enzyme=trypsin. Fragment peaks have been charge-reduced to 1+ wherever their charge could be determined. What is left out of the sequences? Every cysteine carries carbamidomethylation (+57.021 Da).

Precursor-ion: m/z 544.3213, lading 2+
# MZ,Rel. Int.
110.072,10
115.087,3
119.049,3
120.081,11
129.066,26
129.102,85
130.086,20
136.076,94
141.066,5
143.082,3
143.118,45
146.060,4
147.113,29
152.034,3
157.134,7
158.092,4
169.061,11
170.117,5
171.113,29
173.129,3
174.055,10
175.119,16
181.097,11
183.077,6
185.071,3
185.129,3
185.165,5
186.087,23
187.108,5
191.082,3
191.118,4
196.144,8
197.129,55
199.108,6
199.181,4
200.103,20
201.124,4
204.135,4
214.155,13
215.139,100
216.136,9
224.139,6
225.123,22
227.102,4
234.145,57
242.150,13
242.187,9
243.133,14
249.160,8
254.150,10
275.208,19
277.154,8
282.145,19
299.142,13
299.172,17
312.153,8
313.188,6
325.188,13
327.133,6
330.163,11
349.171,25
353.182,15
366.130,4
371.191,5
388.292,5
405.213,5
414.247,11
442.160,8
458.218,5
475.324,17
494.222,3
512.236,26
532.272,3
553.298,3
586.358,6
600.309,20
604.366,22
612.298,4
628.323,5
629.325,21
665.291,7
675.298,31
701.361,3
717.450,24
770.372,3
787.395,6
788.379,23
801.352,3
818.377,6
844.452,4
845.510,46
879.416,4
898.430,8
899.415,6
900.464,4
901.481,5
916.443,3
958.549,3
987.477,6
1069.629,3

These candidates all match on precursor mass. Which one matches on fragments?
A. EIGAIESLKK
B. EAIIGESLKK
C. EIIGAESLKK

Answer: A

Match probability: 99%
Identified fragments: y(1) +K at 147.113, y(2) +K at 275.208, y(3) +L at 388.292, y(4) +S at 475.324, y(5) +E at 604.366, y(6) +I at 717.450, y(8) +GA at 845.510, b(2) +EI at 243.133, b(4) +GA at 371.191, y(1)-18 at 129.102, y(1)-17 at 130.086, y(5)-18 at 586.358, b(2)-18 at 225.123, b(3)-18 at 282.145, b(4)-18 at 353.182, a(2) at 215.139, int. IGA at 242.150